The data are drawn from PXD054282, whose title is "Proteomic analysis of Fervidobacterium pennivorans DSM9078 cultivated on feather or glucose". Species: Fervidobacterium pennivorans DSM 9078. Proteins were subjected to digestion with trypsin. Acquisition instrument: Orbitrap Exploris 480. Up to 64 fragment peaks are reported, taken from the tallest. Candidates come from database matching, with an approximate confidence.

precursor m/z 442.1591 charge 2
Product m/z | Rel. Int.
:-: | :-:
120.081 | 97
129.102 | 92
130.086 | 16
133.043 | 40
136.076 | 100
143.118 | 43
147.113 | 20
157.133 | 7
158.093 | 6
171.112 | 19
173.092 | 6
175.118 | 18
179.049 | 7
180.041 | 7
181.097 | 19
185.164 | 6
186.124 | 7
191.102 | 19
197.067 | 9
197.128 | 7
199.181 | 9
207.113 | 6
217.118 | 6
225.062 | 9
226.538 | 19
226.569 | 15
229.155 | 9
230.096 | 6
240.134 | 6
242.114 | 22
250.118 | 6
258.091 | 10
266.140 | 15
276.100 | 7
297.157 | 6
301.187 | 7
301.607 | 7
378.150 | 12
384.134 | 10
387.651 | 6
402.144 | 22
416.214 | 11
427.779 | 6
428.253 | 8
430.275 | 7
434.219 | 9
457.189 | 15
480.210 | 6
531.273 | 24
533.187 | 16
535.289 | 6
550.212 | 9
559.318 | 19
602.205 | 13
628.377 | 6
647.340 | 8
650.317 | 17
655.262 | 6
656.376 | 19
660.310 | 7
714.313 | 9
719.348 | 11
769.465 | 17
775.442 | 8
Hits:
1. C[Carbamidomethyl]PSGMC[Carbamidomethyl]TA	60%
Measured neutral mass: 882.304 Da
Labelled peaks: 133.043: a1; 173.092: y2-H2O; 191.102: y2; 230.096: a2; 258.091: b2; 384.134: b4-H2O; 402.144: b4; 533.187: b5